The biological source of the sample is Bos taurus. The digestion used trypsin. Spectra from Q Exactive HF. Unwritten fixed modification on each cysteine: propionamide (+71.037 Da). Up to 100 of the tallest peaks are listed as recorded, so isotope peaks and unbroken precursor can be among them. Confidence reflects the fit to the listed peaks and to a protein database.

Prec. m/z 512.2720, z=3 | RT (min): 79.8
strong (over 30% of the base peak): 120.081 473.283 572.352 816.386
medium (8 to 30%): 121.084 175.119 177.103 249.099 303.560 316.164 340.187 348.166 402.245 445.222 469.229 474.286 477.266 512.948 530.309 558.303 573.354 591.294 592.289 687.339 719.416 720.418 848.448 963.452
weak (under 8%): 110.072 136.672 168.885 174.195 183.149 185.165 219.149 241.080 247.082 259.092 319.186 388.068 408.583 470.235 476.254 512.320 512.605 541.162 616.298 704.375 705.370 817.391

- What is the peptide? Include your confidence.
  [-17.0265]-QHVPLEEFVANLR
Confidence: secure

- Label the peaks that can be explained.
  110.072 imm H | 120.081 imm F | 121.084 imm F isotope | 175.119 y1 | 241.080 internal-EE-H2O | 249.099 b2 | 259.092 internal-EE | 340.187 internal-PLE | 348.166 b3 | 402.245 y3 | 445.222 b4 | 469.229 internal-PLEE | 470.235 internal-PLEE isotope | 473.283 y4 | 474.286 y4 isotope | 530.309 a5 | 558.303 b5 | 572.352 y5 | 573.354 y5 isotope | 616.298 internal-PLEEF | 687.339 b6 | 719.416 y6 | 720.418 y6 isotope | 816.386 b7 | 817.391 b7 isotope | 848.448 y7 | 963.452 b8

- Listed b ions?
  b2, b3, b4, b5, b6, b7 and b8.

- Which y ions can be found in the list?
  y1, y3, y4, y5, y6 and y7.